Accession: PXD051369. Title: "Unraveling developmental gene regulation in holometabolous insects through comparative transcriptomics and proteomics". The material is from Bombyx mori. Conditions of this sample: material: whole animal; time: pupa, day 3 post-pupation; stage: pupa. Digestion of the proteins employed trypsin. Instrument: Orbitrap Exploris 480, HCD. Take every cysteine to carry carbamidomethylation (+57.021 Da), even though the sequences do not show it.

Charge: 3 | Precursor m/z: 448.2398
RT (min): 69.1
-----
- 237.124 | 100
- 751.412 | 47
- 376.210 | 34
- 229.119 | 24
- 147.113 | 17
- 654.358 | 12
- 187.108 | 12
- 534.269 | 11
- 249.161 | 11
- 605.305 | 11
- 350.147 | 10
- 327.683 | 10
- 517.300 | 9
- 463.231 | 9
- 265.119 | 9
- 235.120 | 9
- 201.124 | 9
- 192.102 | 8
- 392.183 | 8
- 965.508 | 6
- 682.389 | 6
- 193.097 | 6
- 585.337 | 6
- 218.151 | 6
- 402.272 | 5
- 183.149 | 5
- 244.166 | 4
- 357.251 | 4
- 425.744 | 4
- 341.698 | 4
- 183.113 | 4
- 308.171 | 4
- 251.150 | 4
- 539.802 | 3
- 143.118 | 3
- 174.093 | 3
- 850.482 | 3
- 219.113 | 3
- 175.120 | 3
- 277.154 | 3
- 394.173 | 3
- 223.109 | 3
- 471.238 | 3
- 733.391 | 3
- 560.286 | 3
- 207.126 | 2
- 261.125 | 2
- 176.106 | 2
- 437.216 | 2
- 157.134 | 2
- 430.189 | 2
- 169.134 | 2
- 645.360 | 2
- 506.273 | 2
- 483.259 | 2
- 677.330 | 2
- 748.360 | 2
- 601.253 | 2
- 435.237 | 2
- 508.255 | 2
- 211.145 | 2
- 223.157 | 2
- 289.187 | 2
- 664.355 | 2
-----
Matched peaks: y1 +K 147.113, y2 +A 218.151, y3 +A 289.187, y4 +L 402.272, y5 +D 517.300, y6 +H 654.358, y6 2+ 327.683, y7 +P 751.412, y7 2+ 376.210, y8 +V 850.482, y8 2+ 425.744, y9 +D 965.508, y9 2+ 483.259, y10 2+ +L 539.802, b2 +TY 265.119, y2-NH3 201.124, a2 237.124, internal PH-CO 207.126, internal LD 229.119, internal PH 235.120, internal YL-CO 249.161, internal YL 277.154, internal PHD 350.147, internal YLD 392.183, internal HDLA 437.216, internal PHDL 463.231, internal PHDLA 534.269, internal PHDLAA 605.305
Interpretation: TYLDVPHDLAAK
Match probability: 0.99
Lower-ranked matches: none
Mods: none
Formula: C61H95N15O19
Calculated mass: 1341.6929 Da
Matched intensity: 75%
Cleavages seen: 10 of 11
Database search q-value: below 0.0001
Observed mass: 1341.698 Da
Order not fixed by the main ion series: T1-Y2